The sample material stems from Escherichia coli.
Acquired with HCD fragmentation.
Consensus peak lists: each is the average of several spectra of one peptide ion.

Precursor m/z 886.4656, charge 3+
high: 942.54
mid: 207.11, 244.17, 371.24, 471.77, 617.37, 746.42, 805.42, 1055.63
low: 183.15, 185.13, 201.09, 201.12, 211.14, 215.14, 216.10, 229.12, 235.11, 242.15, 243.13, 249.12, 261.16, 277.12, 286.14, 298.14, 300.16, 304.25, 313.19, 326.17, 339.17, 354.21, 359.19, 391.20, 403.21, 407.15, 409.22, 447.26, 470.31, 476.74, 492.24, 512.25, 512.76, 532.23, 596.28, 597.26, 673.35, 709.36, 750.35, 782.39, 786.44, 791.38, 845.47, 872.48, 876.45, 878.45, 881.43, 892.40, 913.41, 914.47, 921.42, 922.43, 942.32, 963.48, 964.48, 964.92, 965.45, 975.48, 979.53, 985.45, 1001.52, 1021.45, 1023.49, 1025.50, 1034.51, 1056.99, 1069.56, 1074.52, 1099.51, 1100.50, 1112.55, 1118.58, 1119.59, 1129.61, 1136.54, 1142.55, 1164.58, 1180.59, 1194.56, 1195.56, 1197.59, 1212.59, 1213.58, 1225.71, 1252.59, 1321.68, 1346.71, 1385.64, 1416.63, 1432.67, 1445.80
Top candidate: ELNEQLEENLGYK(+42.01)LPVEFVPVR
Confidence: 99%
Other possibilities: none
Chemical formula: C121H189N29O38
Monoisotopic mass: 2656.3748 Da
Explained intensity: 41%
Cleavages seen: 12 of 21
Protein match: Phosphoenolpyruvate carboxylase (ppc, P00864)
Location: 223-244
Organism: Escherichia coli
Assignments: {"a(2)": 215.14, "b(2)": 243.13, "int. PVE": 326.17, "b(3)-H2O": 339.17, "y(3)-NH3": 354.21, "y(3)": 371.24, "int. GYK(+42.01)": 391.20, "int. YK(+42.01)L": 447.26, "y(4)": 470.31, "y(8)++": 471.77, "b(5)-H2O": 596.28, "b(5)-NH3": 597.26, "y(5)": 617.37, "b(6)-H2O": 709.36, "y(6)": 746.42, "y(7)": 845.47, "y(8)": 942.54, "b(8)": 985.45, "y(9)": 1055.63, "b(9)": 1099.51, "b(9) iso1": 1100.50, "b(10)-H2O": 1194.56, "b(10)-NH3": 1195.56, "b(10)": 1212.59, "y(10)": 1225.71, "b(11)-NH3": 1252.59, "b(12)": 1432.67, "y(12)": 1445.80}